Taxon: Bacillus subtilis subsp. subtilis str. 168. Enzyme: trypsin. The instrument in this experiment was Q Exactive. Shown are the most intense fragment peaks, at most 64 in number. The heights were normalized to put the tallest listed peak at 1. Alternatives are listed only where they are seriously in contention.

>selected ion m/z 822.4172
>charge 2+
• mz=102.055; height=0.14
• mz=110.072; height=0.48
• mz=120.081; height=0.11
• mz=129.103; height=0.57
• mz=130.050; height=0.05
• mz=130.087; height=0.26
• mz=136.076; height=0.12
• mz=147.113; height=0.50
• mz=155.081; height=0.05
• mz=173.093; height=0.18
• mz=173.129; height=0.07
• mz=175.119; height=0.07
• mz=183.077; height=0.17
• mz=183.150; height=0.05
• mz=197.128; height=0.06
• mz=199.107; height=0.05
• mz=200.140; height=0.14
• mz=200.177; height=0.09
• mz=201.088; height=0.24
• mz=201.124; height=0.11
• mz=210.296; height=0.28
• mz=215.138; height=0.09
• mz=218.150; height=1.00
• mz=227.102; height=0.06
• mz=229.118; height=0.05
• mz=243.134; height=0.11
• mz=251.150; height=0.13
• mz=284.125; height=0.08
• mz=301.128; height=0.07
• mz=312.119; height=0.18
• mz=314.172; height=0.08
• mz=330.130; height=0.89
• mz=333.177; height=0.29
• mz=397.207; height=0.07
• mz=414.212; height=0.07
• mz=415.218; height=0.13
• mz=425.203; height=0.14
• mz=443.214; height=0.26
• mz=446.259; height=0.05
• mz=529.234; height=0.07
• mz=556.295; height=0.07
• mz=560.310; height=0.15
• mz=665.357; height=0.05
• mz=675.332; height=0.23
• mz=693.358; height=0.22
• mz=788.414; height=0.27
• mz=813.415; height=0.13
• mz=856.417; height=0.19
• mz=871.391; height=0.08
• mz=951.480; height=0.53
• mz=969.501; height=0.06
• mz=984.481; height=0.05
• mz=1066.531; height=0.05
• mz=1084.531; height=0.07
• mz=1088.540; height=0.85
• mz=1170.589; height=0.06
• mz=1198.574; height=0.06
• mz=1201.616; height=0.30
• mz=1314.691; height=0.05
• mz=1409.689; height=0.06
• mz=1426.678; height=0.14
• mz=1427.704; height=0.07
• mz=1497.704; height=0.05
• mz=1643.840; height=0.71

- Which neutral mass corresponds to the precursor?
  Result 1642.820 Da; calc: (m/z − 1.00728) × 2.

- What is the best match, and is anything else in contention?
  EAEILHYIDNLDAK
Match confidence: confident, 99%

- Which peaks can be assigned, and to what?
  102.055 a1, 110.072 H immonium, 129.103 y1-H2O, 130.087 y1-NH3, 136.076 Y immonium, 147.113 y1, 173.093 a2, 183.077 b2-H2O, 200.140 y2-H2O, 201.088 b2, 201.124 y2-NH3, 215.138 int. EI-CO, 218.150 y2, 229.118 int. ID, 243.134 int. EI, 251.150 int. LH, 301.128 int. HY, 312.119 b3-H2O, 314.172 int. AEI, 330.130 b3, 333.177 y3, 414.212 int. LHY, 415.218 a4, 425.203 b4-H2O, 443.214 b4, 446.259 y4, 556.295 b5, 560.310 y5, 665.357 a6, 675.332 y6, 693.358 b6, 788.414 y7, 813.415 precursor-H2O^2+, 856.417 b7, 951.480 y8, 969.501 b8, 1066.531 b9-H2O, 1084.531 b9, 1088.540 y9, 1198.574 b10, 1201.616 y10, 1314.691 y11, 1426.678 b12, 1497.704 b13

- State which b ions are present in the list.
  b2, b3, b4, b5, b6, b7, b8, b9, b10, b12 and b13.

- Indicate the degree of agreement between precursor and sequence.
  Against the calculated m/z of 822.4174, the error is -0.2 ppm.

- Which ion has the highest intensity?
  The ion observed at m/z 218.150 is y2. It represents the last 2 residues (AK), charge 1+.